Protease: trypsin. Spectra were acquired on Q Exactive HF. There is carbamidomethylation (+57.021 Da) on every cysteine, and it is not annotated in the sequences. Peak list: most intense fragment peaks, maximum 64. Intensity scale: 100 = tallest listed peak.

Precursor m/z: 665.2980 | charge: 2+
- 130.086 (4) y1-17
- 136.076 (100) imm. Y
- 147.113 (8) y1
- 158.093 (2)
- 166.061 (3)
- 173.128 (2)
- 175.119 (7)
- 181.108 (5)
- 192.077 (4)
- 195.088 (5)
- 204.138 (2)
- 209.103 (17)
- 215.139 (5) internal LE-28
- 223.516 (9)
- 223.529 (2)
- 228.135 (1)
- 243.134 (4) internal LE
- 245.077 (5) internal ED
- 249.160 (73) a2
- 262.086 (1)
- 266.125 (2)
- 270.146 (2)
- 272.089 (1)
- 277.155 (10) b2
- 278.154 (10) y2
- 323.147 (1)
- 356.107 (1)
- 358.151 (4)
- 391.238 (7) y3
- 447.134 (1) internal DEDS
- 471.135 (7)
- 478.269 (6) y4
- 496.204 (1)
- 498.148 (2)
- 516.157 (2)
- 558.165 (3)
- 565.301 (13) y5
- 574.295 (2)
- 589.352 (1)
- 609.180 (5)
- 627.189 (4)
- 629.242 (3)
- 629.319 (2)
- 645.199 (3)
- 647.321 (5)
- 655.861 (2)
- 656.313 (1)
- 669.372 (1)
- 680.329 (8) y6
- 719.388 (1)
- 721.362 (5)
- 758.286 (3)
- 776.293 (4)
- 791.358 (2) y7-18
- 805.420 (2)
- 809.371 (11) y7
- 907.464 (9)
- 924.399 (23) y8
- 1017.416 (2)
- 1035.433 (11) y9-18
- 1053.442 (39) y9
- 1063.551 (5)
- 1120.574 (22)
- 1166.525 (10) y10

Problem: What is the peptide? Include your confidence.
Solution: YLEDEDSSLMK (confidence 0.99)

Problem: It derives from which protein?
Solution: Outer envelope pore protein 16-3, chloroplastic/mitochondrial (KK1_009810, A0A151TU58), residues 9 to 19.